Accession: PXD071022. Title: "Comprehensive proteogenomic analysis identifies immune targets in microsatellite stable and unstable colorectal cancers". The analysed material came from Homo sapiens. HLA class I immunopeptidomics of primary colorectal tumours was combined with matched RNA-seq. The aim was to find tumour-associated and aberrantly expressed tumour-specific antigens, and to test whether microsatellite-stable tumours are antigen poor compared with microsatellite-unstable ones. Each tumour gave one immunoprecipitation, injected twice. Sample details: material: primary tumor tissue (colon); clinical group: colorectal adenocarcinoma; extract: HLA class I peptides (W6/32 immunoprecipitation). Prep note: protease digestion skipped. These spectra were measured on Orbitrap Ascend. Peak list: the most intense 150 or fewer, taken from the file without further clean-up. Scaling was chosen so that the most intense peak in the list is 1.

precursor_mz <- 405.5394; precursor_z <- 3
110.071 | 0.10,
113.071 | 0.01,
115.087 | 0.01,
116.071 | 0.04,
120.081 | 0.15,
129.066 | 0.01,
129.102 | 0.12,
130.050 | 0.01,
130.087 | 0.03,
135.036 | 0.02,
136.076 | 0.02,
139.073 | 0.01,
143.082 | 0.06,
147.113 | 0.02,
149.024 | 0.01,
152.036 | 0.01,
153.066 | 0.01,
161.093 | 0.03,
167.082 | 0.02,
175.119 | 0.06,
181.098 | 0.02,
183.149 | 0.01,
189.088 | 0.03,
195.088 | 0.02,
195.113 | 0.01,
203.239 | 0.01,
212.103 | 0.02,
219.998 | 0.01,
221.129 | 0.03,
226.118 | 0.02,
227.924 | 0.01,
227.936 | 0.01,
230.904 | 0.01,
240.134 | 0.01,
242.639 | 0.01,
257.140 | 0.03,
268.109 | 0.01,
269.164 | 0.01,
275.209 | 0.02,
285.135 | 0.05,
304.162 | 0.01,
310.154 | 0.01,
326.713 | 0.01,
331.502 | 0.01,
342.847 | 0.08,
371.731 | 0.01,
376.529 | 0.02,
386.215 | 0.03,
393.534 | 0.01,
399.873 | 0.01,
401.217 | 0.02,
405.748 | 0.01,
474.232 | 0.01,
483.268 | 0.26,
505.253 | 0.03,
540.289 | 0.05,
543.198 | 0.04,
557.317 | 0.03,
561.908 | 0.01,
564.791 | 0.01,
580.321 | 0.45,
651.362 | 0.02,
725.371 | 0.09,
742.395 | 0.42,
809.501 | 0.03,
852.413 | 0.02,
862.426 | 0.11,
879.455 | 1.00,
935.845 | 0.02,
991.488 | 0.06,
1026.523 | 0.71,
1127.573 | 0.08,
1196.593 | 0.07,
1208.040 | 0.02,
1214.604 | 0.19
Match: STFHGQPRER
Match confidence: 99%
Other contenders: none close
Chemical formula: C51H79N19O16; Monoisotopic mass: 1213.5952 Da; Precursor error: +0.9 ppm; Share of listed intensity explained: 65%; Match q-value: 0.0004; Measured neutral mass: 1213.596 Da; Order not fixed by the main ion series: G5-Q6, P7-R8
Ion assignments: 110.071 [Imm-H]; 120.081 [Imm-F]; 161.093 [a2+]; 175.119 [y1+]; 189.088 [b2+]; 195.088 [int HG]; 226.118 [int QP]; 257.140 [int FH-CO]; 285.135 [int FH]; 304.162 [y2+]; 342.847 [y8+++]; 376.529 [y9+++]; 505.253 [y8-NH3++]; 540.289 [y4-NH3+]; 557.317 [y4+]; 725.371 [y6-NH3+]; 742.395 [y6+]; 862.426 [y7-NH3+]; 879.455 [y7+]; 1026.523 [y8+]; 1127.573 [y9+]; 1214.604 [precursor+]